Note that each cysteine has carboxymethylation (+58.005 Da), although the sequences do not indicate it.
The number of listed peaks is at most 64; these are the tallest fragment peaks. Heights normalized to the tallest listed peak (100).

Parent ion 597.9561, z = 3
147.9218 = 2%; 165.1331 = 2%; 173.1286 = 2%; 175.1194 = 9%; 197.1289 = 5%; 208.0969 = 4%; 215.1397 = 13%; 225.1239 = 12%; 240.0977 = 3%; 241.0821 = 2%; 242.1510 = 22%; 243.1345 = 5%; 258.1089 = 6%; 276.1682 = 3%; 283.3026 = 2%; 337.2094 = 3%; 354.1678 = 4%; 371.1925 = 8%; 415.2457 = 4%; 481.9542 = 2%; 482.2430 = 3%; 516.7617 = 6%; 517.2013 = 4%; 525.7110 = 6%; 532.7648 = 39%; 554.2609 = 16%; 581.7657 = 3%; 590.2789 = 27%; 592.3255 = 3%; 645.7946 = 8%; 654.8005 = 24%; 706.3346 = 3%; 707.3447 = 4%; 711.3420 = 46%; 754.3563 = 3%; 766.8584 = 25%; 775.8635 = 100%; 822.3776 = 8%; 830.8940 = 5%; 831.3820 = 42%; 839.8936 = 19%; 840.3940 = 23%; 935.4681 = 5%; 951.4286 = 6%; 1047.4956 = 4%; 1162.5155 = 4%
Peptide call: IQELEDTCEQLRTR - 0.99
Molecular formula: C72H122N22O29S
Calculated monoisotopic mass: 1790.8469 Da
Precursor error: -0.2 ppm
Intensity explained: 84%
Bonds covered: 10 of 13
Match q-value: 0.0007
Source protein: Paramyosin (MEDL_24660, A0A8S3RM96)
Observed mass: 1790.846 Da
Ions assigned:
175.12	y1
215.14	EL-CO internal
225.12	b2-NH3
240.10	QE-H2O internal
242.15	b2
243.13	EL internal
258.11	QE internal
276.17	y2
337.21	y5++
354.17	b3-NH3
371.19	b3
415.25	y3-NH3
482.24	y7++
532.76	y8++
581.77	y9-NH3++
590.28	y9++
645.79	y10-H2O++
654.80	y10++
711.34	y11++
766.86	y12-H2O++
775.86	y12++
830.89	y13-H2O++
831.38	y13-NH3++
839.89	y13++
840.39	y13++ isotope
1047.50	y8-NH3
1162.52	y9-NH3

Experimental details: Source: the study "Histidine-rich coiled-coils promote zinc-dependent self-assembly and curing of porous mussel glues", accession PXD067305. The sample comes from Mytilus edulis. The proteins had been digested by trypsin. Acquisition was done on Orbitrap Fusion.